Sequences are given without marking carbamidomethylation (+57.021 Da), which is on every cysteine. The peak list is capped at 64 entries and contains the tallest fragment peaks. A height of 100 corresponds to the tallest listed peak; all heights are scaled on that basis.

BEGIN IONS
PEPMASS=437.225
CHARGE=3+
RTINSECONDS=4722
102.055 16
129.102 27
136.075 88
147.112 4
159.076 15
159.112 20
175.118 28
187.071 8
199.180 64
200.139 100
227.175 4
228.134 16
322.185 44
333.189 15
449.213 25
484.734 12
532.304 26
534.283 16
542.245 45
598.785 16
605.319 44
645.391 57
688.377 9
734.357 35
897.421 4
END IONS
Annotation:
* 147.112 = y1+ +K
* 534.283 = y4+ +ACR
* 605.319 = y5+ +A
* 734.357 = y6+ +E
* 897.421 = y7+ +Y
* 449.213 = y7++
* 484.734 = y8++ +A
* 542.245 = y9++ +D
* 598.785 = y10++ +L
* 227.175 = b2+ +LL
* 129.102 = y1-H2O+
* 199.180 = a2+
* 159.076 = internal DA-CO
* 187.071 = internal DA
* 102.055 = immonium E
* 136.075 = immonium Y
Putative IDs:
  LLDAYEAACRK: 0.99
Mods: only the fixed ones; Chemical formula: C56H92N16O18S; Theoretical neutral mass: 1308.6496 Da; Cleavages seen: 8 of 10; Precursor neutral mass: 1308.653 Da; Residues the ladder does not order: A8-R10

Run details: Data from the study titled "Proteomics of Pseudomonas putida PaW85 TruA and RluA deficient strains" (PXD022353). The sample comes from Pseudomonas putida KT2440. Conditions of this sample: strain: PaW85 (KT2440 isogenic); material: whole cells; genotype: rluA deletion; medium: M9 glucose + casamino acids; time: mid-log phase. The digesting enzyme was trypsin. Measured on LTQ Orbitrap XL.